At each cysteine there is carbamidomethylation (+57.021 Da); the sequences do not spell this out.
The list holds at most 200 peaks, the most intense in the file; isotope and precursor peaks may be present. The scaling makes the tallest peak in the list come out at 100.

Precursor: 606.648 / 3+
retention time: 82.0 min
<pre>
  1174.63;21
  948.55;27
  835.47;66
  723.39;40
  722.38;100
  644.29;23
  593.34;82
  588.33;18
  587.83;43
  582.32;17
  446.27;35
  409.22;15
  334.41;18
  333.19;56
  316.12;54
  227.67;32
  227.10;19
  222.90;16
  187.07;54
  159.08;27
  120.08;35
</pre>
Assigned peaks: Imm-F = 120.08 | a2 = 159.08 | b2 = 187.07 | internal PE = 227.10 | b3 = 316.12 | y3 = 333.19 | y4 = 446.27 | internal PELLE = 582.32 | y10(2+) = 587.83 | y10(2+) 13C = 588.33 | y5 = 593.34 | b7 = 644.29 | y6 = 722.38 | y6 13C = 723.39 | y7 = 835.47 | y8 = 948.55
Likeliest peptide: DAELAGSPELLEFLGTR
Assignment confidence: 0.99
PTMs: none
Formula: C80H128N20O28
Calculated monoisotopic mass: 1816.9207 Da
Bonds covered: 9 of 16

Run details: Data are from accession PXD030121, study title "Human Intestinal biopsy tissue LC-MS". The sample was taken from Homo sapiens. Recorded for this sample: material: colon biopsy tissue; clinical group: severe ulcerative colitis; treatment: none (no infliximab history). Proteins were cut into peptides with trypsin. Peptides were fragmented with HCD and the spectra were recorded on Orbitrap Exploris 480.